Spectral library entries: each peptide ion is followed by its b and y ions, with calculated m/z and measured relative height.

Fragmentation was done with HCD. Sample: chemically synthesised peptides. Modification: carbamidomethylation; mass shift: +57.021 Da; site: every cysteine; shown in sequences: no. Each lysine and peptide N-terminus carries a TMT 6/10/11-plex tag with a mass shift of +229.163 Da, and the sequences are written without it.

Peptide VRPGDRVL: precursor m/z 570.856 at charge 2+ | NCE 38
mz: 132.10; ab: 110; ion: y1
mz: 231.17; ab: 100; ion: y2
mz: 329.24; ab: 80; ion: b1
mz: 377.72; ab: 380; ion: b5++
mz: 387.27; ab: 999; ion: y3
mz: 406.74; ab: 100; ion: y7++
mz: 455.77; ab: 999; ion: b6++
mz: 485.34; ab: 190; ion: b2
mz: 505.31; ab: 519; ion: b7++
mz: 656.37; ab: 470; ion: y6
mz: 754.44; ab: 769; ion: b5

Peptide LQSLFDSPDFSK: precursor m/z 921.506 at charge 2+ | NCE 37
mz: 343.25; ab: 839; ion: b1
mz: 376.28; ab: 500; ion: y1
mz: 463.31; ab: 430; ion: y2
mz: 471.31; ab: 729; ion: b2
mz: 558.34; ab: 679; ion: b3
mz: 610.38; ab: 999; ion: y3
mz: 671.43; ab: 470; ion: b4
mz: 725.40; ab: 90; ion: y4
mz: 818.50; ab: 230; ion: b5
mz: 822.46; ab: 579; ion: y5
mz: 909.49; ab: 819; ion: y6
mz: 933.52; ab: 989; ion: b6
mz: 1020.56; ab: 230; ion: b7
mz: 1024.51; ab: 220; ion: y7
mz: 1171.58; ab: 210; ion: y8
mz: 1232.64; ab: 220; ion: b9
mz: 1284.67; ab: 80; ion: y9
mz: 1371.70; ab: 120; ion: y10
mz: 1379.70; ab: 40; ion: b10
mz: 1466.74; ab: 30; ion: b11
mz: 1499.76; ab: 60; ion: y11

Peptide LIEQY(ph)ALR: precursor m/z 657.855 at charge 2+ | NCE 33
mz: 175.12; ab: 999; ion: y1
mz: 288.20; ab: 100; ion: y2
mz: 343.25; ab: 729; ion: b1
mz: 359.24; ab: 80; ion: y3
mz: 456.34; ab: 519; ion: b2
mz: 585.38; ab: 440; ion: b3
mz: 602.27; ab: 70; ion: y4
mz: 713.44; ab: 380; ion: b4
mz: 730.33; ab: 230; ion: y5
mz: 859.37; ab: 220; ion: y6
mz: 956.47; ab: 260; ion: b5
mz: 972.46; ab: 769; ion: y7
mz: 1027.51; ab: 609; ion: b6
mz: 1140.59; ab: 519; ion: b7

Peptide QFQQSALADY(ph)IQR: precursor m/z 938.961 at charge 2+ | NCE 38
mz: 175.12; ab: 839; ion: y1
mz: 303.18; ab: 140; ion: y2
mz: 358.23; ab: 999; ion: b1
mz: 416.26; ab: 130; ion: y3
mz: 505.30; ab: 410; ion: b2
mz: 633.36; ab: 410; ion: b3
mz: 659.29; ab: 759; ion: y4
mz: 761.41; ab: 340; ion: b4
mz: 774.32; ab: 110; ion: y5
mz: 845.36; ab: 220; ion: y6
mz: 848.45; ab: 280; ion: b5
mz: 919.48; ab: 559; ion: b6
mz: 958.44; ab: 180; ion: y7
mz: 1029.48; ab: 190; ion: y8
mz: 1032.57; ab: 330; ion: b7
mz: 1103.60; ab: 140; ion: b8
mz: 1116.51; ab: 210; ion: y9
mz: 1218.63; ab: 330; ion: b9
mz: 1372.63; ab: 90; ion: y11
mz: 1461.66; ab: 120; ion: b10
mz: 1519.69; ab: 170; ion: y12

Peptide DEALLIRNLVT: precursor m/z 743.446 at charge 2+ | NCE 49
mz: 120.07; ab: 20; ion: y1
mz: 219.13; ab: 20; ion: y2
mz: 345.20; ab: 619; ion: b1
mz: 474.24; ab: 639; ion: b2
mz: 506.83; ab: 30; ion: y9++
mz: 520.82; ab: 90; ion: b7++
mz: 545.28; ab: 999; ion: b3
mz: 577.84; ab: 30; ion: b8++
mz: 602.36; ab: 30; ion: y5
mz: 658.36; ab: 929; ion: b4
mz: 715.45; ab: 10; ion: y6
mz: 771.45; ab: 420; ion: b5
mz: 884.53; ab: 60; ion: b6
mz: 941.61; ab: 10; ion: y8
mz: 1012.65; ab: 10; ion: y9
mz: 1040.63; ab: 20; ion: b7
mz: 1141.69; ab: 20; ion: y10

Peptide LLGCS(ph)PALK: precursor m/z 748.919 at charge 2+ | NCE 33
mz: 343.25; ab: 280; ion: b1
mz: 376.28; ab: 420; ion: y1
mz: 456.34; ab: 230; ion: b2
mz: 489.36; ab: 120; ion: y2
mz: 513.36; ab: 90; ion: b3
mz: 560.40; ab: 30; ion: y3
mz: 657.45; ab: 999; ion: y4
mz: 673.39; ab: 80; ion: b4
mz: 840.39; ab: 50; ion: b5
mz: 1008.48; ab: 20; ion: b7
mz: 1041.50; ab: 40; ion: y7
mz: 1121.56; ab: 40; ion: b8
mz: 1154.58; ab: 40; ion: y8

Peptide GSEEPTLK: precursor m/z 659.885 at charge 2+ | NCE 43
mz: 287.19; ab: 200; ion: b1
mz: 374.22; ab: 230; ion: b2
mz: 376.28; ab: 999; ion: y1
mz: 489.36; ab: 230; ion: y2
mz: 503.27; ab: 509; ion: b3
mz: 590.41; ab: 80; ion: y3
mz: 632.31; ab: 599; ion: b4
mz: 687.46; ab: 490; ion: y4
mz: 729.36; ab: 80; ion: b5
mz: 816.50; ab: 50; ion: y5
mz: 830.41; ab: 160; ion: b6
mz: 943.49; ab: 50; ion: b7

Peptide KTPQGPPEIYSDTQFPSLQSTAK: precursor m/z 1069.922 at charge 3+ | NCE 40
mz: 344.74; ab: 200; ion: b2++
mz: 376.28; ab: 490; ion: y1
mz: 447.31; ab: 310; ion: y2
mz: 457.30; ab: 300; ion: b4++
mz: 485.81; ab: 579; ion: b5++
mz: 534.33; ab: 290; ion: b6++
mz: 548.36; ab: 240; ion: y3
mz: 582.86; ab: 50; ion: b7++
mz: 587.43; ab: 440; ion: b1
mz: 635.39; ab: 539; ion: y4
mz: 647.38; ab: 999; ion: b8++
mz: 688.48; ab: 350; ion: b2
mz: 703.92; ab: 310; ion: b9++
mz: 763.45; ab: 290; ion: y5
mz: 785.46; ab: 60; ion: b10++
mz: 876.54; ab: 120; ion: y6
mz: 886.49; ab: 170; ion: b12++
mz: 913.59; ab: 360; ion: b4
mz: 963.57; ab: 140; ion: y7
mz: 970.61; ab: 410; ion: b5
mz: 1060.62; ab: 649; ion: y8
mz: 1207.69; ab: 120; ion: y9
mz: 1293.76; ab: 150; ion: b8
mz: 1406.84; ab: 70; ion: b9

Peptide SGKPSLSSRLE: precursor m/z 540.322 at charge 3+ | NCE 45
mz: 148.06; ab: 280; ion: y1
mz: 261.14; ab: 220; ion: y2
mz: 317.20; ab: 300; ion: b1
mz: 366.24; ab: 659; ion: b3++
mz: 374.22; ab: 180; ion: b2
mz: 414.77; ab: 40; ion: b4++
mz: 417.25; ab: 120; ion: y3
mz: 458.29; ab: 969; ion: b5++
mz: 504.28; ab: 160; ion: y4
mz: 514.83; ab: 549; ion: b6++
mz: 558.34; ab: 509; ion: b7++
mz: 591.31; ab: 240; ion: y5
mz: 601.86; ab: 390; ion: b8++
mz: 623.37; ab: 40; ion: y9++
mz: 651.88; ab: 110; ion: y10++
mz: 704.39; ab: 200; ion: y6
mz: 791.43; ab: 190; ion: y7
mz: 888.48; ab: 999; ion: y8

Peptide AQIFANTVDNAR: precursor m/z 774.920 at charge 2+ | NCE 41
mz: 175.12; ab: 519; ion: y1
mz: 246.16; ab: 120; ion: y2
mz: 301.21; ab: 579; ion: b1
mz: 360.20; ab: 999; ion: y3
mz: 429.27; ab: 939; ion: b2
mz: 475.23; ab: 90; ion: y4
mz: 542.35; ab: 509; ion: b3
mz: 574.29; ab: 60; ion: y5
mz: 675.34; ab: 60; ion: y6
mz: 689.42; ab: 350; ion: b4
mz: 760.46; ab: 240; ion: b5
mz: 789.38; ab: 50; ion: y7
mz: 860.42; ab: 90; ion: y8
mz: 874.50; ab: 150; ion: b6
mz: 975.55; ab: 50; ion: b7
mz: 1007.49; ab: 140; ion: y9
mz: 1120.57; ab: 60; ion: y10
mz: 1189.64; ab: 30; ion: b9
mz: 1248.63; ab: 40; ion: y11

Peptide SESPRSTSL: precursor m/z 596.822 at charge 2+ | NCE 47
mz: 132.10; ab: 150; ion: y1
mz: 219.13; ab: 240; ion: y2
mz: 282.16; ab: 20; ion: y5++
mz: 317.20; ab: 240; ion: b1
mz: 393.72; ab: 190; ion: b5++
mz: 407.21; ab: 80; ion: y4
mz: 437.24; ab: 30; ion: b6++
mz: 446.24; ab: 689; ion: b2
mz: 487.76; ab: 30; ion: b7++
mz: 531.27; ab: 80; ion: b8++
mz: 533.28; ab: 999; ion: b3
mz: 630.33; ab: 50; ion: b4
mz: 660.37; ab: 120; ion: y6
mz: 747.40; ab: 140; ion: y7
mz: 876.44; ab: 40; ion: y8

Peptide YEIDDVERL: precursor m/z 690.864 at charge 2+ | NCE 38
mz: 132.10; ab: 40; ion: y1
mz: 288.20; ab: 290; ion: y2
mz: 393.23; ab: 220; ion: b1
mz: 417.25; ab: 40; ion: y3
mz: 516.31; ab: 689; ion: y4
mz: 522.28; ab: 360; ion: b2
mz: 625.32; ab: 160; ion: b8++
mz: 631.34; ab: 420; ion: y5
mz: 635.36; ab: 150; ion: b3
mz: 746.37; ab: 110; ion: y6
mz: 750.39; ab: 420; ion: b4
mz: 859.45; ab: 120; ion: y7
mz: 865.41; ab: 999; ion: b5
mz: 964.48; ab: 190; ion: b6
mz: 988.49; ab: 120; ion: y8
mz: 1093.53; ab: 150; ion: b7

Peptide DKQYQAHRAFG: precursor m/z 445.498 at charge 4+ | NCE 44
mz: 223.11; ab: 40; ion: y2
mz: 345.20; ab: 370; ion: b1
mz: 351.73; ab: 869; ion: b2++
mz: 415.76; ab: 999; ion: b3++
mz: 450.25; ab: 190; ion: y4
mz: 495.95; ab: 10; ion: b8+++
mz: 497.29; ab: 200; ion: b4++
mz: 561.32; ab: 130; ion: b5++
mz: 587.30; ab: 220; ion: y5
mz: 596.84; ab: 40; ion: b6++
mz: 658.34; ab: 240; ion: y6
mz: 665.37; ab: 30; ion: b7++
mz: 786.40; ab: 40; ion: y7
mz: 949.46; ab: 10; ion: y8
mz: 993.58; ab: 10; ion: b4

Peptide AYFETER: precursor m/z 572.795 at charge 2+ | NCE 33
mz: 175.12; ab: 999; ion: y1
mz: 301.21; ab: 310; ion: b1
mz: 304.16; ab: 60; ion: y2
mz: 405.21; ab: 440; ion: y3
mz: 464.27; ab: 320; ion: b2
mz: 534.25; ab: 50; ion: y4
mz: 611.34; ab: 310; ion: b3
mz: 681.32; ab: 110; ion: y5
mz: 740.38; ab: 639; ion: b4
mz: 841.43; ab: 240; ion: b5
mz: 844.38; ab: 210; ion: y6
mz: 970.47; ab: 360; ion: b6